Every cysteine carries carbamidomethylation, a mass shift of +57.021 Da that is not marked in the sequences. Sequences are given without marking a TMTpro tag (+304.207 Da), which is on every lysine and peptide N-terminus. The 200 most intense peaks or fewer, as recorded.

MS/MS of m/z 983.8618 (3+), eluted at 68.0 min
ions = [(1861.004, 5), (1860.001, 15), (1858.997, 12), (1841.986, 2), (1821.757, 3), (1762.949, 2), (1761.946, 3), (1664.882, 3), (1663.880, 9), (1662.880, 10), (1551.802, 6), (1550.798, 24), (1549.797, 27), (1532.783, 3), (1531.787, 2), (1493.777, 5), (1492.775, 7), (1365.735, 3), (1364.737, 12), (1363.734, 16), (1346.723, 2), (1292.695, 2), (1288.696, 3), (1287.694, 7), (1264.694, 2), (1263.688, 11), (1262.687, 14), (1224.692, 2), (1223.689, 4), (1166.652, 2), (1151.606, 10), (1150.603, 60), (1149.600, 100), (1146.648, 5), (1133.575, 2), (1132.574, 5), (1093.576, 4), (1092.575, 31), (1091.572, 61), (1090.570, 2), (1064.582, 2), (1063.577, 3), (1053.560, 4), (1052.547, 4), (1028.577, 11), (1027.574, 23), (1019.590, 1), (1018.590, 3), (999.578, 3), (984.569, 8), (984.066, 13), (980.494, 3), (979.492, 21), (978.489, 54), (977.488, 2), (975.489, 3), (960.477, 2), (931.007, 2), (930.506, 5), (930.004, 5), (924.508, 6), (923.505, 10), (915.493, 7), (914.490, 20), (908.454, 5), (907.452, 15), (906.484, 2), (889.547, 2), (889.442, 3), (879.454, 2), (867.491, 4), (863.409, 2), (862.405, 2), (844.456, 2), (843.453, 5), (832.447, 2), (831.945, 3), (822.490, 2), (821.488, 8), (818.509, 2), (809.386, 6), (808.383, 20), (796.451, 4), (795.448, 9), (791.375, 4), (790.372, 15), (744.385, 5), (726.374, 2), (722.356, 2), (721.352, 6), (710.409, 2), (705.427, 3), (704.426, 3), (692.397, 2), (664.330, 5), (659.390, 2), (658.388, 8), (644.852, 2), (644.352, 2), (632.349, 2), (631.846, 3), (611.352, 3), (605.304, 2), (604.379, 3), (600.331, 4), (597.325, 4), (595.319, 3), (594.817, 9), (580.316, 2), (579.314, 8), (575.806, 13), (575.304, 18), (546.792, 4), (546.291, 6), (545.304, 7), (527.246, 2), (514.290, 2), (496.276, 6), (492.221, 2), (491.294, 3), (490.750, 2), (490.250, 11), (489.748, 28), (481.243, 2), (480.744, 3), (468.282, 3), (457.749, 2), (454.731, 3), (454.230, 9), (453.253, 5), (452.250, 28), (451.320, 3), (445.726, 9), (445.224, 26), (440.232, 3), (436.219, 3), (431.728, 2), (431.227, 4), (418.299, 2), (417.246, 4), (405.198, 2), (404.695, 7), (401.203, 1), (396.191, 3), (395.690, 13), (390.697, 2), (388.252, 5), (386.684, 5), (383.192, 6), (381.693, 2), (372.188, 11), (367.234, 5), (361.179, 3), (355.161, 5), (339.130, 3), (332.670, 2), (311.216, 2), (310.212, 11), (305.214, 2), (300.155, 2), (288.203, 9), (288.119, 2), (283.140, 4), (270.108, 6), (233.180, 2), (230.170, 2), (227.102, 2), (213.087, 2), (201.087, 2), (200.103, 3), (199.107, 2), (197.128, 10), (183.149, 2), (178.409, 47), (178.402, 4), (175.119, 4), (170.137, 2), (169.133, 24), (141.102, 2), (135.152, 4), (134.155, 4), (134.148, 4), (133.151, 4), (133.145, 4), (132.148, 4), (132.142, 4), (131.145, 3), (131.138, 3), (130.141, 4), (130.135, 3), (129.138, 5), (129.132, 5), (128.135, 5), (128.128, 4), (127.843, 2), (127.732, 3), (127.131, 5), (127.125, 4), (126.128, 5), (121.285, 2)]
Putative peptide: M(+15.99)PDGSVALPVLGETLPEQHLQELR - almost certain, 99%
Modified residues: oxidation on M1; Chemical formula: C123[13C]7H214N32[15N]2O41S; Intensity explained: 73%; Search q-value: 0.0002; Source protein: tRNA wybutosine-synthesizing protein 2 homolog (TRMT12, Q53H54); Protein positions: 52-75
Fragment assignments:
126.128 → reporter
127.125 → reporter
127.131 → reporter
128.128 → reporter
128.135 → reporter
129.132 → reporter
129.138 → reporter
130.135 → reporter
130.141 → reporter
131.138 → reporter
131.145 → reporter
132.142 → reporter
132.148 → reporter
133.145 → reporter
133.151 → reporter
134.148 → reporter
134.155 → reporter
135.152 → reporter
169.133 → internal-PV-CO
170.137 → internal-PV-CO 13C
175.119 → y1
197.128 → internal-PV
199.107 → internal-PE-CO
213.087 → internal-PD
227.102 → internal-PE
270.108 → internal-PDG
288.119 → internal-GET
288.203 → y2
300.155 → internal-LGE
305.214 → intact tag
310.212 → internal-LPV
311.216 → internal-LPV 13C
355.161 → internal-PEQ
367.234 → internal-PVLG
401.203 → internal-LGET
417.246 → y3
452.250 → b1
453.253 → b1 13C
492.221 → internal-PEQH
496.276 → internal-PVLGE
527.246 → internal-PDGSVA
545.304 → y4
575.304 → y9++
575.806 → y9++ 13C
597.325 → internal-PVLGET
600.331 → b3-CH4SO
605.304 → internal-PEQHL
631.846 → y10++
632.349 → y10++ 13C
658.388 → y5
659.390 → y5 13C
664.330 → b3
721.352 → b4
722.356 → b4 13C
744.385 → b5-CH4SO
790.372 → b5-H2O
791.375 → b5-H2O 13C
795.448 → y6
796.451 → y6 13C
808.383 → b5
809.386 → b5 13C
831.945 → y14++
832.447 → y14++ 13C
843.453 → b6-CH4SO
844.456 → b6-CH4SO 13C
879.454 → a6
889.442 → b6-H2O
906.484 → y7-NH3
907.452 → b6
908.454 → b6 13C
914.490 → b7-CH4SO
915.493 → b7-CH4SO 13C
923.505 → y7
924.508 → y7 13C
930.004 → y16++
930.506 → y16++ 13C
931.007 → y16++ 13C2
960.477 → b7-H2O
978.489 → b7
979.492 → b7 13C
980.494 → b7 13C2
1027.574 → b8-CH4SO
1028.577 → b8-CH4SO 13C
1052.547 → y8
1063.577 → a8
1064.582 → a8 13C
1091.572 → b8
1092.575 → b8 13C
1093.576 → b8 13C2
1132.574 → y9-NH3
1133.575 → y9-NH3 13C
1149.600 → y9
1150.603 → y9 13C
1151.606 → y9 13C2
1223.689 → b10-CH4SO
1224.692 → b10-CH4SO 13C
1262.687 → y10
1263.688 → y10 13C
1264.694 → y10 13C2
1287.694 → b10
1288.696 → b10 13C
1363.734 → y11
1364.737 → y11 13C
1365.735 → y11 13C2
1492.775 → y12
1493.777 → y12 13C
1531.787 → y13-H2O
1532.783 → y13-NH3
1549.797 → y13
1550.798 → y13 13C
1551.802 → y13 13C2
1662.880 → y14
1663.880 → y14 13C
1664.882 → y14 13C2
1761.946 → y15
1762.949 → y15 13C
1841.986 → y16-NH3
1858.997 → y16
1860.001 → y16 13C
1861.004 → y16 13C2

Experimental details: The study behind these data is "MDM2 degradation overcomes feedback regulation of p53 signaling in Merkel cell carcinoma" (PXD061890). Origin (species): Homo sapiens. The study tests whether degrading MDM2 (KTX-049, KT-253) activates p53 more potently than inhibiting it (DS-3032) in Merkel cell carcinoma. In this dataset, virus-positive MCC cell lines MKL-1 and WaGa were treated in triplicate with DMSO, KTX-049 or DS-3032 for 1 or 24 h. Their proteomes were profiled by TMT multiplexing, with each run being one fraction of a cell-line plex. The proteins had been digested by trypsin. Precursors were fragmented using HCD; instrument: Orbitrap Fusion Lumos.